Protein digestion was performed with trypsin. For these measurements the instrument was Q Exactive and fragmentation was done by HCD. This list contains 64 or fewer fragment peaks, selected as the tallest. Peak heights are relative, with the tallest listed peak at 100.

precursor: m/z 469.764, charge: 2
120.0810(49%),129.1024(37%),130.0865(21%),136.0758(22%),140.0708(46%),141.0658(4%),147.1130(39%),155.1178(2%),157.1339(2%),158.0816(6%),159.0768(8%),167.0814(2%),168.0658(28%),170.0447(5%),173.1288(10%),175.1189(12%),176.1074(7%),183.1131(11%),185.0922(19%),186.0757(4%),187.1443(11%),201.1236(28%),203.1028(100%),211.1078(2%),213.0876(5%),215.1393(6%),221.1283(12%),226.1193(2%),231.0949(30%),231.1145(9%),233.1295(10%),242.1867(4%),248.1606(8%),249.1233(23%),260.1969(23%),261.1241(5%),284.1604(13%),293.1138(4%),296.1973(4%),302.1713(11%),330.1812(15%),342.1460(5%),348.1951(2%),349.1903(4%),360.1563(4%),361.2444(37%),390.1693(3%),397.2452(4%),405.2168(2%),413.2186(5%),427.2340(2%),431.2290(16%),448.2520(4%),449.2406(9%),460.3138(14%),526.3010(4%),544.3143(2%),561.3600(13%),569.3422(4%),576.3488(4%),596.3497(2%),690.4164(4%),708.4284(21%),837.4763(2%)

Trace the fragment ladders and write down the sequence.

Precursor m/z 469.764 at 2+ works out to 937.513 Da neutral mass.

Series: y; read from: C-terminus; start: water plus a proton (19.018):
y1 147.1130: +128.0952 = K
y2 260.1969: +113.0839 = L/I
y3 361.2444: +101.0475 = T
y4 460.3138: +99.0694 = V
y5 561.3600: +101.0462 = T
y6 708.4284: +147.0684 = F
y7 837.4763: +129.0479 = E
From the last y ion up to MH+: 101.04 = T

The peptide TEFTVTLK is the match, with a theoretical mass of 937.512 Da. Caveat: nothing in these steps tells L from I.

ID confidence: very high
Peak identities: 120.0810: immonium F; 129.1024: y1-H2O; 130.0865: y1-NH3; 147.1130: y1; 173.1288: int(TV-CO); 183.1131: int(TV-H2O); 187.1443: int(TL-CO); 201.1236: int(TV); 203.1028: a2; 213.0876: b2-H2O; 215.1393: int(TL); 221.1283: int(FT-CO); 231.0949: b2; 231.1145: int(FT-H2O); 242.1867: y2-H2O; 249.1233: int(FT); 260.1969: y2; 284.1604: int(TVT-H2O); 302.1713: int(TVT); 360.1563: b3-H2O; 361.2444: y3; 449.2406: int(FTVT); 460.3138: y4; 561.3600: y5; 690.4164: y6-H2O; 708.4284: y6; 837.4763: y7